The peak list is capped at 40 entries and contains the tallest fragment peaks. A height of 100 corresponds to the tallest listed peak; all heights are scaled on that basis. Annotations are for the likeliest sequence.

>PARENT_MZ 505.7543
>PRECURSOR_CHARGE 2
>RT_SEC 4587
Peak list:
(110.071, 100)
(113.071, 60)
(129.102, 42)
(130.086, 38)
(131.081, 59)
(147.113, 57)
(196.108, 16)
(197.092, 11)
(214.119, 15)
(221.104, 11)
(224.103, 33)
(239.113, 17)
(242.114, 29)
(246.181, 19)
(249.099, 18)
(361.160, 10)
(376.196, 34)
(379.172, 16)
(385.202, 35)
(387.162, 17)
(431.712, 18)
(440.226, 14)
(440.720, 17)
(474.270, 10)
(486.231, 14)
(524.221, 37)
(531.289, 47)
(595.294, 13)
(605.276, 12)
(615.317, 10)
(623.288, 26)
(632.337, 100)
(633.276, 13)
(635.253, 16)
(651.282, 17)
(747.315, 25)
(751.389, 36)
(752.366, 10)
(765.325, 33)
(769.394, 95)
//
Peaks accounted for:
147.113,y(1) +K
246.181,y(2) +V
474.270,y(4) +NN
531.289,y(5) +G
632.337,y(6) +T
769.394,y(7) +H
385.202,y(7)^2+
242.114,b(2) +[+42.0106]-AQ
379.172,b(3) +H
651.282,b(6) +TGN
765.325,b(7) +N
129.102,y(1)-H2O
130.086,y(1)-NH3
751.389,y(7)-H2O
752.366,y(7)-NH3
376.196,y(7)-H2O^2+
440.226,y(8)-H2O^2+
440.720,y(8)-NH3^2+
224.103,b(2)-H2O
361.160,b(3)-H2O
633.276,b(6)-H2O
747.315,b(7)-H2O
214.119,a(2)
623.288,a(6)
221.104,internal HT-H2O
239.113,internal HT
387.162,internal TGNN
110.071,immonium H
Leading candidate: [+42.0106]-AQHTGNNVK (99%)
Mods: acetylation on the N-terminus | Elemental formula: C41H67N15O15 | Monoisotopic mass: 1009.4941 Da | Matched intensity: 76% | Cleavages seen: 7 of 8 | Protein match: Xanthine dehydrogenase/oxidase (XDH, P47989) | Residues: 1284-1292 | Species: Homo sapiens | Precursor neutral mass: 1009.494 Da | Order taken from the database: A1-Q2

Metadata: Biological source: Homo sapiens. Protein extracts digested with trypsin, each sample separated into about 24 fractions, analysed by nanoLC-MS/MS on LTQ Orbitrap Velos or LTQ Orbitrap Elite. The digestion used trypsin. Dissociation method: HCD.